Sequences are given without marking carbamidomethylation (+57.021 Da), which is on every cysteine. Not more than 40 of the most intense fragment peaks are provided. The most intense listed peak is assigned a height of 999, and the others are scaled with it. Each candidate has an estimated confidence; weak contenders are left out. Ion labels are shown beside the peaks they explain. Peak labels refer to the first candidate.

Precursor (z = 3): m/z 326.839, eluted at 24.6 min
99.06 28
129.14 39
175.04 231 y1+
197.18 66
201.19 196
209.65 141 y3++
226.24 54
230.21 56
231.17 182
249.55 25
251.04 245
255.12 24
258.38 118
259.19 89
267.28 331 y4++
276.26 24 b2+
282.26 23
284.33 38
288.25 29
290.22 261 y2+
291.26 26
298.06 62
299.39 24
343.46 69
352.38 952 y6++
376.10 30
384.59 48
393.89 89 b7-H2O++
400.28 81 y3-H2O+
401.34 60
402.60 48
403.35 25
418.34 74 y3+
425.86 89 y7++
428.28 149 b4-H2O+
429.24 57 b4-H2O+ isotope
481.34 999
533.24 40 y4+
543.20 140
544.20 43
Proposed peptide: QFGLDKDR, 0.99
Modified residues: none; Molecular formula: C42H67N13O14; Calculated monoisotopic mass: 977.4930 Da; Matched intensity: 47%; Cleavages seen: 6 of 7; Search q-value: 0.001; From protein: Larval serum protein 1 gamma chain (Lsp1gamma, P11997); Neutral mass: 977.495 Da; Residues the ladder does not order: G3-L4

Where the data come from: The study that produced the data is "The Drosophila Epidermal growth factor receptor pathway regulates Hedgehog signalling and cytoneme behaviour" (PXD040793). The sample was taken from Drosophila melanogaster. Conditions of this sample: material: whole larvae; genotype: act-Gal4, Gal80ts > UAS-Ihog-RFP; treatment: RFP-Trap pull-down of Ihog-RFP; time: 18 h transgene expression; extract: RFP-Trap immunoprecipitate. Proteolysis: trypsin. Mass spectrometer: LTQ Orbitrap Velos. Fragmentation method: CID. Fragment tolerance: 0.5 m/z.